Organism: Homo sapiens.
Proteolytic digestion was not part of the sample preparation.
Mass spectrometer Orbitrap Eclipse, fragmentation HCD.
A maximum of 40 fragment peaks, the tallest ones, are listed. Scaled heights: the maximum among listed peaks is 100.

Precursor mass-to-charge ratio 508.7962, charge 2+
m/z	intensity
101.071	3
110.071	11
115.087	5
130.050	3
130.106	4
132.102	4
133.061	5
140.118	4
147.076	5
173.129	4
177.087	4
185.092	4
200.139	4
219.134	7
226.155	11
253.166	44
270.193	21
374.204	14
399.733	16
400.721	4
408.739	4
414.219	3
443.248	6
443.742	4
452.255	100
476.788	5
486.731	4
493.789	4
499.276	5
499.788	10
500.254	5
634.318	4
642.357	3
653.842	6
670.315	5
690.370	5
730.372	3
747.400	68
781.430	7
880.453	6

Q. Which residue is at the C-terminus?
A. Leucine or isoleucine, L/I.

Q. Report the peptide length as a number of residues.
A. 9 residues.

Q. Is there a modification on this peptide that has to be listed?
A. No, nothing to report.

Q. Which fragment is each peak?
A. y1 +L (132.102); y2 +S (219.134); y7 (747.400); y7²⁺ (374.204); y8²⁺ +R (452.255); b2 +LR (270.193); b6 (642.357); b7²⁺ +R (399.733); b8²⁺ +S (443.248); y7-NH3 (730.372); y8-NH3²⁺ (443.742); b2-NH3 (253.166); b7-NH3 (781.430); prec-H2O²⁺ (499.788); internal-PS (185.092)

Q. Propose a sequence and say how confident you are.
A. LRPSTSRSL
Reliability: confident, 99%

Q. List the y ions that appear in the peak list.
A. y1, y2, y7 and y8.

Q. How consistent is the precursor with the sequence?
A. Calculated m/z: 508.7960; error: +0.4 ppm.

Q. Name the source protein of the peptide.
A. Vimentin (VIM, P08670), residues 44 to 52.

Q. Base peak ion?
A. Peak at m/z 452.255, assigned y8²⁺: the last 8 residues (RPSTSRSL), charge 2+.